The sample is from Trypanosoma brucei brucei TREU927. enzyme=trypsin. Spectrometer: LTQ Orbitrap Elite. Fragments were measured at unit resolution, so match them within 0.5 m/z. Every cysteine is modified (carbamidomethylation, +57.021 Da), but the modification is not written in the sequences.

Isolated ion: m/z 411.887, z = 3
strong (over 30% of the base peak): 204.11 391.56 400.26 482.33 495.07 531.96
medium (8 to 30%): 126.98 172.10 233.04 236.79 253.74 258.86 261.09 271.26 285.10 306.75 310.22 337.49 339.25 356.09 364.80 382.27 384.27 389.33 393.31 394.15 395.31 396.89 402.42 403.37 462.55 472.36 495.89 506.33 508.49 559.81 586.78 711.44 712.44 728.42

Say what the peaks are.
y2+ at 310.22, y3++ at 204.11, y4+ at 506.33, y4++ at 253.74, y8++ at 482.33, y9++ at 531.96, b2+ at 172.10, b3+ at 271.26, b7+ at 728.42, b7++ at 364.80, y3-H2O+ at 389.33, b4-NH3+ at 382.27

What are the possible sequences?
1) GNVKAEEVPYK (confident, 99%)